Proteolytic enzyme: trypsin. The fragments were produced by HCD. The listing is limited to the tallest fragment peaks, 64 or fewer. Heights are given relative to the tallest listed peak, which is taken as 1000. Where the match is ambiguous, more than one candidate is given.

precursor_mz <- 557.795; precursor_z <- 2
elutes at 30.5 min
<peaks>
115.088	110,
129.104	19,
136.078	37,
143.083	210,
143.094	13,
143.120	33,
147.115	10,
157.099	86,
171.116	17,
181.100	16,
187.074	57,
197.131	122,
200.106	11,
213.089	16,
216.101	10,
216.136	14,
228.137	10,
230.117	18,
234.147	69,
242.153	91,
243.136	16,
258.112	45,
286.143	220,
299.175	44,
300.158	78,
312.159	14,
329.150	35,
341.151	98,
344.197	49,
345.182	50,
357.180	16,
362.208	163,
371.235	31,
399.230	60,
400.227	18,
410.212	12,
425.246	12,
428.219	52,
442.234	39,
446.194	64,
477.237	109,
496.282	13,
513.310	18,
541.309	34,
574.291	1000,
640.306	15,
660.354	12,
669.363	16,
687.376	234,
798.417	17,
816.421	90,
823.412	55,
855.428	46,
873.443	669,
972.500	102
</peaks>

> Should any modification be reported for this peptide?
No, none.

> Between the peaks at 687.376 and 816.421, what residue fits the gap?
gap=129.045; residue=glutamate (E); residue mass=129.043

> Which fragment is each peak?
147.115,y1 +K
234.147,y2 +S
362.208,y3 +Q
477.237,y4 +D
574.291,y5 +P
687.376,y6 +L
816.421,y7 +E
873.443,y8 +G
143.083,b2 +AA
242.153,b3 +V
299.175,b4 +G
428.219,b5 +E
541.309,b6 +L
129.104,y1-H2O
216.136,y2-H2O
344.197,y3-H2O
345.182,y3-NH3
669.363,y6-H2O
798.417,y7-H2O
855.428,y8-H2O
410.212,b5-H2O
115.088,a2
400.227,a5
513.310,a6
143.120,internal-AV-CO
157.099,internal-VG
171.116,internal-AV
187.074,internal-GE
213.089,internal-PD
216.101,internal-QS
228.137,internal-AVG
243.136,internal-EL
286.143,internal-VGE
300.158,internal-GEL
341.151,internal-PDQ
357.180,internal-AVGE
399.230,internal-VGEL

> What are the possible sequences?
AAVGELPDQSK
Match probability: 99%

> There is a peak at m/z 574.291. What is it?
What appears at m/z 574.291 is y5, namely the last 5 residues (PDQSK), charge 1+.

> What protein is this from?
C-type lectin domain family 4 member M (CLEC4M, Q9H2X3), residues 236 to 246.